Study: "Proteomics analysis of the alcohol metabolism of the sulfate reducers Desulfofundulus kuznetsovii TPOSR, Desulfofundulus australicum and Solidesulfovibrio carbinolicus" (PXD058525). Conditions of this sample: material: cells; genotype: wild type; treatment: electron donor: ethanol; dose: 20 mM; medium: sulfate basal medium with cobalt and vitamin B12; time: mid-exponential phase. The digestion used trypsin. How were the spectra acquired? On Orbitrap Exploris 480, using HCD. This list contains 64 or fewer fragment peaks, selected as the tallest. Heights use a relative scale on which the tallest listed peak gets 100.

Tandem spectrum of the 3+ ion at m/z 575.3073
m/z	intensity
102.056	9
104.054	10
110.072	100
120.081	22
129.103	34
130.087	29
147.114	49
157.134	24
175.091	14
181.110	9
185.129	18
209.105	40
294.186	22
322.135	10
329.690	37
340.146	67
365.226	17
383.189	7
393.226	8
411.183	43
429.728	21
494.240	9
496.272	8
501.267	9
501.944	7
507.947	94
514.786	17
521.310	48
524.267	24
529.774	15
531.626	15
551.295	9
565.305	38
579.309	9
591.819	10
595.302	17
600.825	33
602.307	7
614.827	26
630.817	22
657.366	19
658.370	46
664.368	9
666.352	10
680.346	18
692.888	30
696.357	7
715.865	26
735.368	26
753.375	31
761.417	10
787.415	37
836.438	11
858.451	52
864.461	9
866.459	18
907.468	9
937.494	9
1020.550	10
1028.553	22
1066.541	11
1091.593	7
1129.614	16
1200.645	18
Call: MAHAIATGLAEHGVAFK
Est. probability: 99%
Mass error: +7.2 ppm
Bond coverage: 16 of 16
From protein: MBL fold metallo-hydrolase (C3Y92_04040, A0A4P6HJ40)
Protein positions: 269-285
Observed mass: 1722.900 Da
Residues whose order the peaks leave open: none
Fragment annotation:
| m/z | ion |
|---|---|
| 102.056 | imm(E) |
| 104.054 | imm(M) |
| 110.072 | imm(H) |
| 120.081 | imm(F) |
| 129.103 | y1-H2O |
| 130.087 | y1-NH3 |
| 147.114 | y1 |
| 157.134 | int AI-CO |
| 175.091 | a2 |
| 181.110 | int AH-CO |
| 185.129 | int AI |
| 209.105 | int AH |
| 294.186 | y2 |
| 322.135 | b3-H2O |
| 329.690 | y6²⁺ |
| 340.146 | b3 |
| 365.226 | y3 |
| 383.189 | a4 |
| 393.226 | int AHAI |
| 411.183 | b4 |
| 429.728 | y8²⁺ |
| 496.272 | a5 |
| 507.947 | y15³⁺ |
| 514.786 | y10²⁺ |
| 521.310 | y5 |
| 524.267 | b5 |
| 531.626 | y16³⁺ |
| 565.305 | y11²⁺ |
| 591.819 | y12-H2O²⁺ |
| 595.302 | b6 |
| 600.825 | y12²⁺ |
| 602.307 | b12²⁺ |
| 630.817 | b13²⁺ |
| 657.366 | y13²⁺ |
| 658.370 | y6 |
| 680.346 | b14²⁺ |
| 692.888 | y14²⁺ |
| 696.357 | b7 |
| 715.865 | b15²⁺ |
| 735.368 | b8-H2O |
| 753.375 | b8 |
| 761.417 | y15²⁺ |
| 787.415 | y7 |
| 858.451 | y8 |
| 866.459 | b9 |
| 937.494 | b10 |
| 1028.553 | y10 |
| 1066.541 | b11 |
| 1129.614 | y11 |
| 1200.645 | y12 |